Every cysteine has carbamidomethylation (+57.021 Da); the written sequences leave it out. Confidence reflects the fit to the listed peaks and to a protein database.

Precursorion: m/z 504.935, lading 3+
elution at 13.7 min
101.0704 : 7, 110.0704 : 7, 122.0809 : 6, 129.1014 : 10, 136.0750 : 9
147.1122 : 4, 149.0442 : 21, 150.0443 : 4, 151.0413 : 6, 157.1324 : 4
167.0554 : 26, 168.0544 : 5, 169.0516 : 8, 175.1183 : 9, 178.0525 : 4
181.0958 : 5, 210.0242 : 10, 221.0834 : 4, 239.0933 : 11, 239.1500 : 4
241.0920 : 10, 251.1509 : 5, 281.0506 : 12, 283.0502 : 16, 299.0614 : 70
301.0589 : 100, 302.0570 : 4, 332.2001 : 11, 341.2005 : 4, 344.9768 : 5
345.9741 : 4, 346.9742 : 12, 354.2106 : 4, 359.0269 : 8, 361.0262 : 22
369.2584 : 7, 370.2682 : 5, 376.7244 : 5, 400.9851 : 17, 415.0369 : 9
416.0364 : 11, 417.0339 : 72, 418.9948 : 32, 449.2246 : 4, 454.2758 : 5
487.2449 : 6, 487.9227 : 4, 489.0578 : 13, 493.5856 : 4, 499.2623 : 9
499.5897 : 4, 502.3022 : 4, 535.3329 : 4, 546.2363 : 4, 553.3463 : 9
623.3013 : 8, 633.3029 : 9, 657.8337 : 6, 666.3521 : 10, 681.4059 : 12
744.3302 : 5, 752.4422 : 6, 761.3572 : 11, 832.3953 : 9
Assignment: VRIPSQAQEYGHK
Posterior probability: 99%
Chemical formula: C66H105N21O20
Monoisotopic mass: 1511.7845 Da
Bond coverage: 6 of 12
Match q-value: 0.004
Source protein: Semenogelin-2 (SEMG2, Q02383)
Location: 390-402
Organism: Homo sapiens
Order taken from the database: V1-I3, P4-S5, E9-H12
Peak assignments: 681.4059 b6, 761.3572 y6, 332.2001 b6-H2O²⁺, 129.1014 y1-H2O, 832.3953 y7, 499.2623 precursor-NH3³⁺, 553.3463 b5, 136.0750 imm. Y, 633.3029 y5, 110.0704 imm. H, 101.0704 imm. Q, 369.2584 b3, 752.4422 b7, 376.7244 b7²⁺, 744.3302 y6-NH3, 147.1122 y1, 535.3329 b5-H2O, 239.1500 b2-NH3

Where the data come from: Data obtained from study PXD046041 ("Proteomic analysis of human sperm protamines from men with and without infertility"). Derived from Homo sapiens. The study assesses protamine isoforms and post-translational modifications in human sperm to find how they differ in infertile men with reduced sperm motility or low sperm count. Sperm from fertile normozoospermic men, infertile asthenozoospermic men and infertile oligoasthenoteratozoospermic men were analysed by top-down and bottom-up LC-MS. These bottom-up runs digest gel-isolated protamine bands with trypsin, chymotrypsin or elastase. Conditions of this sample: material: sperm; extract: acid-extracted protamines, gel bands of protamine 1 and 2. Enzyme used for proteolysis: trypsin. The instrument used was Orbitrap Fusion Lumos.